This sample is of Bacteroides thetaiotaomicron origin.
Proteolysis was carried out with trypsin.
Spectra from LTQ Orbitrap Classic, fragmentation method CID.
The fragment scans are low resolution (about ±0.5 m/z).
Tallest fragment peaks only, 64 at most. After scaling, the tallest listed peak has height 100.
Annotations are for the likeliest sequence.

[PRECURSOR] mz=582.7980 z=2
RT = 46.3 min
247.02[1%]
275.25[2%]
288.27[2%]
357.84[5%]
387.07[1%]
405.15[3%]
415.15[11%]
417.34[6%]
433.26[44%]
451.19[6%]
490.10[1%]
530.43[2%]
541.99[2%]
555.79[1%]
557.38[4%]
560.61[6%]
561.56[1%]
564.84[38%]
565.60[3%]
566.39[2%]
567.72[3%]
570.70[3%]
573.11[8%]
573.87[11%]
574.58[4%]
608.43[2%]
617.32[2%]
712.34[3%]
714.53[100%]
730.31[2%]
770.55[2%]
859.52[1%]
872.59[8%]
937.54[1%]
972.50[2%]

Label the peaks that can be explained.
288.27: y2 +LR
417.34: y3 +E
714.53: y6 +PSI
357.84: y6^2+
872.59: y8 +GT
451.19: b4
433.26: b4-H2O
730.31: b7-H2O
972.50: b9-H2O
573.87: parent-H2O^2+

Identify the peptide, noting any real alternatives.
EYGTPSIELR
Conf.: 0.99